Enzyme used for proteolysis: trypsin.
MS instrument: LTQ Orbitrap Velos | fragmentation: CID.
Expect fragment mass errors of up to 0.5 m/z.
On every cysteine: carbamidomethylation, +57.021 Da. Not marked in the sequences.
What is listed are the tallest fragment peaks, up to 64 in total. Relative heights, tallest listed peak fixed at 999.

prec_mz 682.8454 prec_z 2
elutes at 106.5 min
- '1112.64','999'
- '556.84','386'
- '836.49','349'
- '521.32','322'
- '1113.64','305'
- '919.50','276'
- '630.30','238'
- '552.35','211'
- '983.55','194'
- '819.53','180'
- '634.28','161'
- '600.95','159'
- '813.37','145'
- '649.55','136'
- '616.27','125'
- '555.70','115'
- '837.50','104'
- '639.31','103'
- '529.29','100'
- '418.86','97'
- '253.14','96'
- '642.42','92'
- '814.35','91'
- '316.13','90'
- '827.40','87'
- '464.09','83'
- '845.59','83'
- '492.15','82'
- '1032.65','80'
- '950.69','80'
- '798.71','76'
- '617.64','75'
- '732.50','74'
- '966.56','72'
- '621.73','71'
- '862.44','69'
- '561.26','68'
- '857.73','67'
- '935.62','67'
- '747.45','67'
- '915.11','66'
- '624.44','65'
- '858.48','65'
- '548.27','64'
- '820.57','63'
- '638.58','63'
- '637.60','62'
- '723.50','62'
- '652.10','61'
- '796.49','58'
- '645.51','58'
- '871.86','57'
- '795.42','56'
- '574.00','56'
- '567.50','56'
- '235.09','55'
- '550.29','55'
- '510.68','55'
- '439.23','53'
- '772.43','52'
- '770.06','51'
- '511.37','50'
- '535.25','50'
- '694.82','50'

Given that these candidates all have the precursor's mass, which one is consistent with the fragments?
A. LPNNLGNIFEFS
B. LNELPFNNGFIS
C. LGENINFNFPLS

The answer is LPNNLGNIFEFS, option A.

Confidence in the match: 99%
What each peak is:
y2-H2O: 235.09
y2: 253.14
b4: 439.23
y4: 529.29
b5-NH3: 535.25
b5: 552.35
y5: 642.42
b7: 723.50
y7-H2O: 795.42
y7: 813.37
y7 isotope: 814.35
b8-NH3: 819.53
b8-NH3 isotope: 820.57
b8: 836.49
b8 isotope: 837.50
b9-NH3: 966.56
b9: 983.55
b10: 1112.64
b10 isotope: 1113.64